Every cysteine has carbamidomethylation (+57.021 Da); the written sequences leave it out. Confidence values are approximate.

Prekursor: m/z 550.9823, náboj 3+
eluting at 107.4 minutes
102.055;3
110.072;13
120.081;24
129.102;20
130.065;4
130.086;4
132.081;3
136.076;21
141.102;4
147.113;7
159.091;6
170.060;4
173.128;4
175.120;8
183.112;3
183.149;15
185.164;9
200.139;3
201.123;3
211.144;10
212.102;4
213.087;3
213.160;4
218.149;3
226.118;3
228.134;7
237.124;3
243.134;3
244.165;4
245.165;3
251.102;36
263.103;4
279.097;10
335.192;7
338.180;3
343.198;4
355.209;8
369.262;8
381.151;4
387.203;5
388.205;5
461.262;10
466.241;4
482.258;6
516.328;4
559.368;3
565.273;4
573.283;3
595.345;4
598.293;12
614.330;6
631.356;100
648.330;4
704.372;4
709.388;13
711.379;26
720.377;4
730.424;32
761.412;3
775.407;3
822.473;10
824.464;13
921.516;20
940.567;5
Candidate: RLVFDVPLLNEHAK - 0.99
Modified residues: none; Formula: C76H123N21O20; Precursor error: -0.2 ppm; Intensity explained: 65%; Bonds covered: 10 of 13; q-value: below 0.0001; Protein: Ryanodine receptor 2 (Ryr2, E9Q401); Protein positions: 2590-2603; Neutral mass: 1649.925 Da; Order not shown by the fragments: R1-V3, N10-E11
Annotated peaks:
  631.36 b5
  730.42 b6
  711.38 y6
  120.08 imm. F
  921.52 y8
  129.10 y1-H2O
  183.15 int. PL-CO
  110.07 imm. H
  824.46 y7
  598.29 y5
  461.26 y8++
  211.14 int. PL
  185.16 int. LV-CO
  369.26 b3
  355.21 y3
  147.11 y1
  228.13 int. LN
  614.33 b5-NH3
  940.57 b8
  263.10 int. FD
  213.16 int. LV
  130.09 y1-NH3
  704.37 int. PLLNEH
  516.33 b4
  466.24 y4-H2O
  381.15 int. NEH
  218.15 y2
  200.14 y2-H2O
  338.18 y3-NH3
  201.12 y2-NH3
  102.06 imm. E

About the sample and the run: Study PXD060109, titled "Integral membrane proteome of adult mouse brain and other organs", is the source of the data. The specimen is from Mus musculus. Recorded for this sample: genotype: wild type; material: heart; extract: integral membrane fraction (carbonate-extracted); time: adult. The protease used was trypsin.